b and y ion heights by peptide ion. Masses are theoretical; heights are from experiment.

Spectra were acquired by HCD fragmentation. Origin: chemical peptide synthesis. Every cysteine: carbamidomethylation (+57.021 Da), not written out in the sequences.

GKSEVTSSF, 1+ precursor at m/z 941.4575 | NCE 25
186.124,12.0 [b2]
402.198,21.0 [b4]
441.198,7.0 [y4]
501.267,100.0 [b5]
540.266,7.0 [y5]
602.314,63.0 [b6]
669.309,8.0 [y6]
689.346,63.0 [b7]
756.341,12.0 [y7]
776.378,80.0 [b8]

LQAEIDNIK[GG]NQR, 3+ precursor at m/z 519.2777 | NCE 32
175.119,27.0 [y1]
242.150,42.0 [b2]
303.178,13.0 [y2]
313.187,6.0 [b3]
330.183,5.0 [y4++]
386.725,12.0 [y5++]
417.220,66.0 [y3]
442.230,8.0 [b4]
443.746,5.0 [y6++]
501.260,8.0 [y7++]
555.314,3.0 [b5]
557.802,10.0 [y8++]
622.323,3.0 [y9++]
657.842,6.0 [y10++]
659.358,100.0 [y4]
670.341,7.0 [b6]
721.871,3.0 [y11++]
772.442,20.0 [y5]
784.384,7.0 [b7]
886.485,22.0 [y6]
1001.512,46.0 [y7]
1114.596,13.0 [y8]
1243.639,3.0 [y9]

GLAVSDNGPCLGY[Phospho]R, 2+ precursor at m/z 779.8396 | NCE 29
171.113,30.0 [b2]
175.119,14.0 [y1]
242.150,99.0 [b3]
475.170,35.0 [y3]
588.254,8.0 [y4]
609.734,8.0 [y10++]
659.268,8.0 [y11++]
845.338,30.0 [y6]
902.359,51.0 [y7]
1016.402,14.0 [y8]
1131.429,31.0 [y9]
1218.461,100.0 [y10]

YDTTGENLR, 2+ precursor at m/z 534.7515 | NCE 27
175.119,4.0 [y1]
279.098,64.0 [b2]
288.203,2.0 [y2]
345.182,4.0 [y6++]
380.145,11.0 [b3]
395.706,8.0 [y7++]
402.246,10.0 [y3]
531.289,9.0 [y4]
588.310,79.0 [y5]
689.358,56.0 [y6]
790.405,100.0 [y7]
905.432,40.0 [y8]

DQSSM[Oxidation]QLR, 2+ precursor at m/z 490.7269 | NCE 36
175.119,100.0 [y1]
244.093,55.6 [b2]
288.203,36.1 [y2]
331.125,8.3 [b3]
416.262,44.4 [y3]
563.297,8.3 [y4]
650.329,27.8 [y5]
737.361,80.6 [y6]

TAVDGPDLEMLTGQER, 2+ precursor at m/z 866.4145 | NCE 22
173.092,44.0 [b2]
175.119,11.0 [y1]
272.160,24.0 [b3]
304.162,11.0 [y2]
387.187,39.0 [b4]
432.220,7.0 [y3]
444.209,19.0 [b5]
489.242,43.0 [y4]
541.262,1.0 [b6]
590.289,55.0 [y5]
644.814,19.0 [y11++]
656.289,8.0 [b7]
673.324,35.0 [y12++]
703.373,32.0 [y6]
730.838,54.0 [y13++]
769.373,19.0 [b8]
780.372,100.0 [y14++]
815.891,6.0 [y15++]
834.414,51.0 [y7]
898.415,18.0 [b9]
963.456,56.0 [y8]
1029.456,11.0 [b10]
1076.541,14.0 [y9]
1142.540,13.0 [b11]
1191.567,5.0 [y10]
1243.588,10.0 [b12]
1288.620,52.0 [y11]
1300.609,1.0 [b13]
1345.642,48.0 [y12]
1428.667,3.0 [b14]
1460.669,48.0 [y13]
1557.710,2.0 [b15]
1559.737,5.0 [y14]

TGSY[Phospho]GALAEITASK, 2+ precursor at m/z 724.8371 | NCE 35
147.113,24.0 [y1]
159.076,50.0 [b2]
234.145,66.0 [y2]
246.108,23.0 [b3]
305.182,53.0 [y3]
406.230,100.0 [y4]
489.138,9.0 [b4]
519.314,50.0 [y5]
546.160,2.0 [b5]
617.197,7.0 [b6]
645.802,2.0 [y12++]
648.356,46.0 [y6]
719.393,97.0 [y7]
730.281,9.0 [b7]
801.318,6.0 [b8]
832.477,72.0 [y8]
903.515,28.0 [y9]
930.360,12.0 [b9]
960.536,75.0 [y10]
1203.566,21.0 [y11]
1290.598,3.0 [y12]
1347.619,2.0 [y13]

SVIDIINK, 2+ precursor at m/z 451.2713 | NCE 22
187.108,43.0 [b2]
261.156,4.0 [y2]
300.192,4.0 [b3]
358.221,16.0 [y6++]
374.240,4.0 [y3]
407.755,1.0 [y7++]
415.219,2.0 [b4]
487.324,6.0 [y4]
528.303,1.0 [b5]
602.351,26.0 [y5]
715.435,100.0 [y6]

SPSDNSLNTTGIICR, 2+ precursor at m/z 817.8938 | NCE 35
175.119,34.0 [y1]
185.092,41.0 [b2]
272.124,11.0 [b3]
335.150,30.0 [y2]
387.151,16.0 [b4]
448.234,29.0 [y3]
501.194,10.0 [b5]
561.318,4.0 [y4]
618.339,45.0 [y5]
719.387,41.0 [y6]
820.435,61.0 [y7]
934.477,100.0 [y8]
1047.562,44.0 [y9]
1134.594,48.0 [y10]
1248.636,26.0 [y11]
1363.663,19.0 [y12]
1450.695,29.0 [y13]